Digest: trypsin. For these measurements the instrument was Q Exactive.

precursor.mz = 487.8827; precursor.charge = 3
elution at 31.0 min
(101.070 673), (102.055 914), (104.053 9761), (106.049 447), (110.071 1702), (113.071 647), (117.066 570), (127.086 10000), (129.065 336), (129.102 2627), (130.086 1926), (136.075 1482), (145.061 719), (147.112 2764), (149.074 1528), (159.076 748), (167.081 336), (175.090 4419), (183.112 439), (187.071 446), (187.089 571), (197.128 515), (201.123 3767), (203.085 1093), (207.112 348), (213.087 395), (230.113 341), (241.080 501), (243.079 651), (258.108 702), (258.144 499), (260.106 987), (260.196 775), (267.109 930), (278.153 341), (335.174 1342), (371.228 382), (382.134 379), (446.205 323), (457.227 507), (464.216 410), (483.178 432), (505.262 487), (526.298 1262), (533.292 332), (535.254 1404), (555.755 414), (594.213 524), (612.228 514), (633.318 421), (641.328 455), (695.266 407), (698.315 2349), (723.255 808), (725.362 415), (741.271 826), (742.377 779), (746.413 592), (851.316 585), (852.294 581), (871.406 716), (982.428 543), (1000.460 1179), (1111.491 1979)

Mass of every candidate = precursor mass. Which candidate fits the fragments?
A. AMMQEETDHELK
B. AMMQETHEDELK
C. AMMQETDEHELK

AMMQEETDHELK, candidate A. Matches among the b and y ions: 8 for A, 6 for B and 6 for C.

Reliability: 0.99
Labelled peaks:
  101.070 immonium Q
  102.055 immonium E
  104.053 immonium M
  110.071 immonium H
  129.102 y1-H2O+
  130.086 y1-NH3+
  147.112 y1+
  175.090 a2+
  203.085 b2+
  260.196 y2+
  371.228 y3-H2O+
  382.134 int. DHE
  526.298 y4+
  555.755 y9-H2O++
  641.328 y5+
  742.377 y6+
  871.406 y7+
  1000.460 y8+
  1111.491 y9-NH3+
Probably co-isolated: SGMYAEGMK, charge 2, m/z 487.21; its peaks: b2+ 145.061, y2+ 278.153, y3+ 335.174, y4+ 464.216, y5+ 535.254, y6+ 698.315